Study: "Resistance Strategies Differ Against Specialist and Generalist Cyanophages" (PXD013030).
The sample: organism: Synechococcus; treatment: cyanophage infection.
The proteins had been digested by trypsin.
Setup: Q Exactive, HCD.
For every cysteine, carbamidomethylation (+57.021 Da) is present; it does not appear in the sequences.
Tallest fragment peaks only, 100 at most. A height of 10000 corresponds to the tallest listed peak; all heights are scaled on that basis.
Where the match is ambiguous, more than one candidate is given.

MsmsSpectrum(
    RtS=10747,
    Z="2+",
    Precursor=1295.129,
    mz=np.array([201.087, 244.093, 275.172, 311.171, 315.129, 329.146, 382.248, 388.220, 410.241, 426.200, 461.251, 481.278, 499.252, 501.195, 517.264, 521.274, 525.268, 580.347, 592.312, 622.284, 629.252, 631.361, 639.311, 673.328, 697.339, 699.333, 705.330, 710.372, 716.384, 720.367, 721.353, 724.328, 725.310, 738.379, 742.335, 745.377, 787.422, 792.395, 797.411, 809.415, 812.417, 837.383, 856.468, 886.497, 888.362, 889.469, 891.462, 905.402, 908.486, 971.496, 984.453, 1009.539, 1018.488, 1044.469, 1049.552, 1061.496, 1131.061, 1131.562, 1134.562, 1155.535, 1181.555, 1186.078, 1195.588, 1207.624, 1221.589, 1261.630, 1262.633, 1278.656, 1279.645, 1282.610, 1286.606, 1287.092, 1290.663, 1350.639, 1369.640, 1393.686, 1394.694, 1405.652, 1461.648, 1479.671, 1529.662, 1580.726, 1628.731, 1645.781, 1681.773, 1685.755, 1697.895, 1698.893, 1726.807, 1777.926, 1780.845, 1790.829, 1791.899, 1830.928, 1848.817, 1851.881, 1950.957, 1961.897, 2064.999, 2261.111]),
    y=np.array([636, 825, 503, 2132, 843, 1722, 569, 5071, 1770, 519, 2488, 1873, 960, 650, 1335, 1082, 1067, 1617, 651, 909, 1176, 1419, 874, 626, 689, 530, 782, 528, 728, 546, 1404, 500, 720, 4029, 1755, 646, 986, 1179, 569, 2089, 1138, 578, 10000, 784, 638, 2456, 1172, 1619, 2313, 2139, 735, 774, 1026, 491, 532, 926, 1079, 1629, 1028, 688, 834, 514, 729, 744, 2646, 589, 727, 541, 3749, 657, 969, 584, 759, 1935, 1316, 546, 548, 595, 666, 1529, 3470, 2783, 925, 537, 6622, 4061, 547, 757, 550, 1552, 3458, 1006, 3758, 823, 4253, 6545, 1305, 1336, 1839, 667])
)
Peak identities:
275.17 → y2
461.25 → y3
631.36 → y5
856.47 → y7
971.50 → y8
1134.56 → y9
1221.59 → y10
1350.64 → y11
1479.67 → y12
1580.73 → y13
1681.77 → y14
1780.85 → y15
1851.88 → y16
1950.96 → y17
2065.00 → y18
2261.11 → y20
1131.06 → y20 2+
201.09 → b2
329.15 → b3
426.20 → b4
525.27 → b5
639.31 → b6
738.38 → b7
809.42 → b8
908.49 → b9
1009.54 → b10
1186.08 → y21-H2O 2+
622.28 → b6-NH3
720.37 → b7-H2O
721.35 → b7-NH3
792.40 → b8-NH3
891.46 → b9-NH3
1286.61 → parent-NH3 2+
311.17 → int. PVN
410.24 → int. PVNV
481.28 → int. PVNVA
580.35 → int. PVNVAV
1131.56 → y20 2+ M+1
Best candidate: AEQPVNVAVTTEESYDPQGLWQK
Confidence in the match: very strong, 99%
PTMs: none
Molecular formula: C114H173N29O40
Monoisotopic mass: 2588.2395 Da
Matched intensity: 52%
Bonds covered: 18 of 22
Measured neutral mass: 2588.243 Da